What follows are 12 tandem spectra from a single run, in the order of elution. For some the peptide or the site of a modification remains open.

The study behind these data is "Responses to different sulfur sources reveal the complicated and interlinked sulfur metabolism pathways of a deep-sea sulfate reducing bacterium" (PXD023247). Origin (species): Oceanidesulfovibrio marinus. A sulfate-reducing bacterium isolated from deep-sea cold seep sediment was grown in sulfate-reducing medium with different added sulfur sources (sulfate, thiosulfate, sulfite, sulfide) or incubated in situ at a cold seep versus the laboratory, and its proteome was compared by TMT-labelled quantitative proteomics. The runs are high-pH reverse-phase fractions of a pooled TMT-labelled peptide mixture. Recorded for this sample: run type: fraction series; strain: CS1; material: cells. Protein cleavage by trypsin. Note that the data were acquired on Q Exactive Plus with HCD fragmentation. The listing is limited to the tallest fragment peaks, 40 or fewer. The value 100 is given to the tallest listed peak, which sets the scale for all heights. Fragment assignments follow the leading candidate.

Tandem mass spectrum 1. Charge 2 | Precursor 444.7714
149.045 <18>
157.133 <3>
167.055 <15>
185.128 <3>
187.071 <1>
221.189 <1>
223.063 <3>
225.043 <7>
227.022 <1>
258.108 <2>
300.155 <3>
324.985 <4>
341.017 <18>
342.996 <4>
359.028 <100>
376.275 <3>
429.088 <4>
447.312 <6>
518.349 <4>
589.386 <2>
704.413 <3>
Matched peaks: a2 (157.133), b2 (185.128), b3 (300.155), y1 (376.275), y2 (447.312), y3 (518.349), y4 (589.386), y5 (704.413)
Suggested sequence: LADAAAK[TMT6plex] 0.90

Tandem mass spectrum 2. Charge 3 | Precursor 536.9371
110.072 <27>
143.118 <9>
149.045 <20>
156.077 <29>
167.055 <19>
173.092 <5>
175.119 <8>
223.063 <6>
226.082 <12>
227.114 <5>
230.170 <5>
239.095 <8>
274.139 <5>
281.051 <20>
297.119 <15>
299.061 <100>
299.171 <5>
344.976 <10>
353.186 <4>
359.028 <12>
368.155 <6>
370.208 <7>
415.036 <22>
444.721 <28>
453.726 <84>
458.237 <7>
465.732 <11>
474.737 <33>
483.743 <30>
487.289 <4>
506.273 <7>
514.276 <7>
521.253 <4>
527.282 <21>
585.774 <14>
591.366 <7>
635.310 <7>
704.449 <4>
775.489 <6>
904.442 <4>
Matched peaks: imm. H (110.072), y1 (156.077), y2 (227.114), whole tag (230.170), y6++ (353.186), b7++ (521.253), b8++ (585.774), b9++ (635.310), b6 (904.442)
Suggested sequence: [TMT6plex]-C[Carbamidomethyl]TLENGHEVLAH 0.75

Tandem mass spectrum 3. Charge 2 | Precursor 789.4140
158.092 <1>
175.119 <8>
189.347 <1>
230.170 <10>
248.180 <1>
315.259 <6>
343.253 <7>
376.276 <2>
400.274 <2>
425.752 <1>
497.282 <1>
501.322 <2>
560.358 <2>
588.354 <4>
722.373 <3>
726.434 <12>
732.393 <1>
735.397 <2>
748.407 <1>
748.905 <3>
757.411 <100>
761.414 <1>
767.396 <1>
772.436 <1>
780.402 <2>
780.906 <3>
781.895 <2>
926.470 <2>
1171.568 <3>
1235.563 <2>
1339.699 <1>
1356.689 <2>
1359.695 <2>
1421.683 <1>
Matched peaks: y1-NH3 (158.092), y1 (175.119), whole tag (230.170), a1 (315.259), b1 (343.253), b2 (400.274), b3 (501.322), a4 (560.358), b4 (588.354), precursor-CH4SO++ (757.411), precursor-H2O++ (780.402), precursor-H2O++ iso1 (780.906), y8-CH4SO (926.470), y11-CH4SO (1171.568), y11 (1235.563), b11-CH4SO (1339.699)
Suggested sequence: [TMT6plex]-IGTSPM[Oxidation]LNNTER 0.75

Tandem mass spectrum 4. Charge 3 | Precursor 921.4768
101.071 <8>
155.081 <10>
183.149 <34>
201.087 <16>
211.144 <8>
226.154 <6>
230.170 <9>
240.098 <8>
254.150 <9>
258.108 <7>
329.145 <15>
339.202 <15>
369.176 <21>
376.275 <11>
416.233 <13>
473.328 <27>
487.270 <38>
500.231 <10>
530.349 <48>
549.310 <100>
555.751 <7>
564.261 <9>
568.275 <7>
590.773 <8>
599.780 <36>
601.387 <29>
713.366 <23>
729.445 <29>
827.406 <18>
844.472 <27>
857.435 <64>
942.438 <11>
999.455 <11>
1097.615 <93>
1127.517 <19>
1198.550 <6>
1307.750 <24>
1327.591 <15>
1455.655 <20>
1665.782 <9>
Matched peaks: imm. Q (101.071), internal PG (155.081), internal PI-CO (183.149), internal AE (201.087), internal PI (211.144), whole tag (230.170), internal EQ-H2O (240.098), internal PGV (254.150), internal EQ (258.108), internal QAE (329.145), internal QPI (339.202), internal PGVD (369.176), y1 (376.275), b2 (416.233), y2 (473.328), b3 (487.270), y3 (530.349), y10++ (549.310), y4 (601.387), b5 (713.366), y6 (729.445), b6 (827.406), y7 (844.472), b7 (942.438), b8 (999.455), y10 (1097.615), b9 (1127.517), b10 (1198.550), y12 (1307.750), b11 (1327.591), b12 (1455.655), b14 (1665.782)
Suggested sequence: [TMT6plex]-ADAPENN[Deamidated]GQAEQPIPGVDGAAGPK[TMT6plex] 0.99

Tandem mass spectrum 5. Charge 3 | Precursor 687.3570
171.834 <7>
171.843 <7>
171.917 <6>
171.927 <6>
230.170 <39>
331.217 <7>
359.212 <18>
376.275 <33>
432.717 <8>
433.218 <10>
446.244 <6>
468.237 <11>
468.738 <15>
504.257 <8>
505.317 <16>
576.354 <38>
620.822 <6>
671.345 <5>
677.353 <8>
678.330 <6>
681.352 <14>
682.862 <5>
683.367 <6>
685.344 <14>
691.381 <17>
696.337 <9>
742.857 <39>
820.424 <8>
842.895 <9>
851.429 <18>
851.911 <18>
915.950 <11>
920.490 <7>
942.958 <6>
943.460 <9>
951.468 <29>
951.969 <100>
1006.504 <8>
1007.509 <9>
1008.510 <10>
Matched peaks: whole tag (230.170), a1 (331.217), b1 (359.212), y1 (376.275), b2 (446.244), y2 (505.317), y3 (576.354), b4-H2O (678.330), precursor-H2O+++ (681.352), y11++ (682.862), y11++ iso1 (683.367), y4 (691.381), b4 (696.337), y14++ (851.429), b8 (1006.504), b8 iso1 (1007.509), b8 iso2 (1008.510)
Suggested sequence: [TMT6plex]-ESYSPAAAIVEDAEK[TMT6plex], carrying a sodium ion in place of a proton (+21.982 Da) at an undetermined site 0.90

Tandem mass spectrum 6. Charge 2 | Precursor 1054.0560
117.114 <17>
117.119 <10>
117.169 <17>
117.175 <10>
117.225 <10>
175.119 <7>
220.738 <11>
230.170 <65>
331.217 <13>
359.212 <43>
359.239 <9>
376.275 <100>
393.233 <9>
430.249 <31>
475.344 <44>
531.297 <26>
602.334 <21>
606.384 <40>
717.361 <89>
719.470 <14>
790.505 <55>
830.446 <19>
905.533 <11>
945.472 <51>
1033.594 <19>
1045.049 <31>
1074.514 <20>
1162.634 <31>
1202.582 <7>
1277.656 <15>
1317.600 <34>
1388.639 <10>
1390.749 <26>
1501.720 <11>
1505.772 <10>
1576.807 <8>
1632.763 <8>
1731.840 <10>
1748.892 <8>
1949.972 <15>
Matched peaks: whole tag (230.170), a1 (331.217), b1 (359.212), y1 (376.275), b2 (430.249), y2 (475.344), b3 (531.297), b4 (602.334), y3 (606.384), b5 (717.361), y4 (719.470), y5 (790.505), b6 (830.446), y6 (905.533), b7 (945.472), y8 (1033.594), precursor-H2O++ (1045.049), b8 (1074.514), y9 (1162.634), b10 (1202.582), y10 (1277.656), b11 (1317.600), b12 (1388.639), y11 (1390.749), b13 (1501.720), y12 (1505.772), y13 (1576.807), b14 (1632.763), b15 (1731.840), y15 (1748.892)
Suggested sequence: [TMT6plex]-EATADLDEGADALMVK[TMT6plex] 0.99

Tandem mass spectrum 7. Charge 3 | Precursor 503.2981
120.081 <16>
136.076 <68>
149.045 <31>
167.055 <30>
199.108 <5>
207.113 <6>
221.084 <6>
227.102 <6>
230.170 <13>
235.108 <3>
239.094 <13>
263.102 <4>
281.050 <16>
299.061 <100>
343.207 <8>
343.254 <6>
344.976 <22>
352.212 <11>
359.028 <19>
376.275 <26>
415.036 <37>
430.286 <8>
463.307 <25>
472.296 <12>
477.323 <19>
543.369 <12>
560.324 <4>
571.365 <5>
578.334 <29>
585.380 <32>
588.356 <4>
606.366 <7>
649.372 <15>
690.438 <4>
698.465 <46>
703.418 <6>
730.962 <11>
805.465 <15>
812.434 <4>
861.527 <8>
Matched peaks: imm. F (120.081), whole tag (230.170), y4-H2O++ (343.207), b1 (343.254), y4++ (352.212), y1 (376.275), b2 (430.286), y2 (477.323), b3 (543.369), y3-H2O (588.356), y3 (606.366), b4 (690.438), y4 (703.418), b5 (805.465)
Suggested sequence: [TMT6plex]-ISIFDPETK[TMT6plex] 0.99
Cleavage: one end was not made by the enzyme

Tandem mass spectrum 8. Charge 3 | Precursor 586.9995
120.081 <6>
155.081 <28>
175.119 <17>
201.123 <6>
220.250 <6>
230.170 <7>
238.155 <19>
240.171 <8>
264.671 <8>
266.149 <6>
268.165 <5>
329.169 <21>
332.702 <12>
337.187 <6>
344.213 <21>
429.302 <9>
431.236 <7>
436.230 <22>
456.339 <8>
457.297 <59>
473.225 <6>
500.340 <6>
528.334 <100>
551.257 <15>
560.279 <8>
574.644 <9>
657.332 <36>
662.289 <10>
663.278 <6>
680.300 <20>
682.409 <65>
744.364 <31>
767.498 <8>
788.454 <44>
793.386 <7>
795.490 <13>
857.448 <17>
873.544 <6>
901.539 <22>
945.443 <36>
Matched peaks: y1 (175.119), whole tag (230.170), y5++ (329.169), y3 (431.236), b2 (456.339), y4 (560.279), y5 (657.332), y6 (744.364), b6 (788.454), y7 (857.448), a7 (873.544), b7 (901.539)
Suggested sequence: [TMT6plex]-LLMSGGILSPEQQR with an M+1 precursor 0.99

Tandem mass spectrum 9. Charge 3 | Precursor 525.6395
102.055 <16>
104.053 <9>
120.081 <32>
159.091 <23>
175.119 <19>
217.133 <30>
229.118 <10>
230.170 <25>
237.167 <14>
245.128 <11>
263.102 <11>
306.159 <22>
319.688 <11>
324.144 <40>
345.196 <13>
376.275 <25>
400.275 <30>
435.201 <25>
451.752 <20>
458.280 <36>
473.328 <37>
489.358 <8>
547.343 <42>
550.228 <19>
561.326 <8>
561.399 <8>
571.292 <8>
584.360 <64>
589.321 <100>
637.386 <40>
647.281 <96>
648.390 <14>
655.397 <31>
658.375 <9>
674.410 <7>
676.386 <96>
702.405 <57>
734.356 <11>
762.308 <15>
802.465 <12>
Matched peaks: imm. E (102.055), imm. F (120.081), internal PF-CO (217.133), whole tag (230.170), y2++ (237.167), internal PF (245.128), y4-NH3++ (319.688), y1 (376.275), b2 (400.275), y2 (473.328), b3 (547.343), y3 (584.360), y4-H2O (637.386), a4 (648.390), y4 (655.397), b4-H2O (658.375), b4 (676.386), y5 (802.465)
Suggested sequence: [TMT6plex]-GLFEPFAE[Dehydrated]PK[TMT6plex] 0.90

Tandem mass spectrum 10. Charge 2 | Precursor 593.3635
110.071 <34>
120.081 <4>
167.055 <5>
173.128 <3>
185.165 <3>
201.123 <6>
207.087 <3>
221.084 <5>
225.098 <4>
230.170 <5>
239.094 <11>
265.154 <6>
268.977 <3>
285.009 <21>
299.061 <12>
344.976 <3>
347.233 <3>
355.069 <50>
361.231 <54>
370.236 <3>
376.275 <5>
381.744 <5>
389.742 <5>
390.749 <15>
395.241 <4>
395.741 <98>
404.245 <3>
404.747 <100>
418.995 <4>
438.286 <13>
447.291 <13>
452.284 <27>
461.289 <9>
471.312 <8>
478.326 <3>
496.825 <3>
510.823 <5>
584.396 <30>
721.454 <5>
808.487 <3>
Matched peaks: imm. H (110.071), imm. F (120.081), internal SI-CO (173.128), internal SI (201.123), internal HS-H2O (207.087), internal HS (225.098), whole tag (230.170), y2 (265.154), b5++ (361.231), b6-H2O++ (395.741), b6++ (404.747), b7-H2O++ (452.284), b7++ (461.289), b3 (471.312), b8++ (510.823), b4 (584.396), b5 (721.454), b6 (808.487)
Suggested sequence: [TMT6plex]-IGAIHSIVF 0.95
Cleavage: one end was not made by the enzyme

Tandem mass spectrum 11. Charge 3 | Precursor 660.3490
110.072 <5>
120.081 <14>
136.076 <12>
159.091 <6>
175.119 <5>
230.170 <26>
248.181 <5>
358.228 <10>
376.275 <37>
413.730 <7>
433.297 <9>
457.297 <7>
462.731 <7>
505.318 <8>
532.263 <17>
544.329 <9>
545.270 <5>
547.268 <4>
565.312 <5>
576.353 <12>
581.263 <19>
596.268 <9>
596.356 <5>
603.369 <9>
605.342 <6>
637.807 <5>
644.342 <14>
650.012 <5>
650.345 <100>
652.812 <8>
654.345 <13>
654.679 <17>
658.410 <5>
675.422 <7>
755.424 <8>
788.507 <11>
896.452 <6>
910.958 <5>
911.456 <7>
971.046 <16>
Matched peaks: imm. W (159.091), whole tag (230.170), b1 (358.228), y1 (376.275), b2 (457.297), y6-NH3++ (462.731), y2 (505.318), b3 (544.329), y3 (576.353), precursor-H2O+++ (654.345), precursor-NH3+++ (654.679), y4 (675.422), b5 (755.424), y5 (788.507)
Suggested sequence: [TMT6plex]-QVSPNPWDLVAEK[TMT6plex] with a calcium ion in place of two protons (+37.947 Da); the site is not settled 0.90

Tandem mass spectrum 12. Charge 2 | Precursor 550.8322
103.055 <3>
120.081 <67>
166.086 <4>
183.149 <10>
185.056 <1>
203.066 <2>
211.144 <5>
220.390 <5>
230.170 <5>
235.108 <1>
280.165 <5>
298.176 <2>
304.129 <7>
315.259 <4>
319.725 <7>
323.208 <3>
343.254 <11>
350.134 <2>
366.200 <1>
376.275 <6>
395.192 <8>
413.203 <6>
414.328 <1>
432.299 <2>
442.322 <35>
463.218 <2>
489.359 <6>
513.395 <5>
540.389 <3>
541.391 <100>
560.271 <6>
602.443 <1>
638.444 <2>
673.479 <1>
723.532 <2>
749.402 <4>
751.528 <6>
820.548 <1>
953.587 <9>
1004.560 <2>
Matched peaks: imm. F (120.081), y1 (166.086), internal PI-CO (183.149), internal S[Dehydrated]D (185.056), internal PI (211.144), whole tag (230.170), internal PIS[Dehydrated] (280.165), a1 (315.259), b1 (343.254), y3 (350.134), internal PIS[Dehydrated]D (395.192), a2 (414.328), b2 (442.322), y4 (463.218), a3 (513.395), b3 (541.391), y5 (560.271), b4 (638.444), a5 (723.532), b5 (751.528), b6 (820.548)
Suggested sequence: [TMT6plex]-IVVPIS[Dehydrated]DF 0.45 or [TMT6plex]-IVVPISD[Dehydrated]F 0.40
The fragments leave the site open.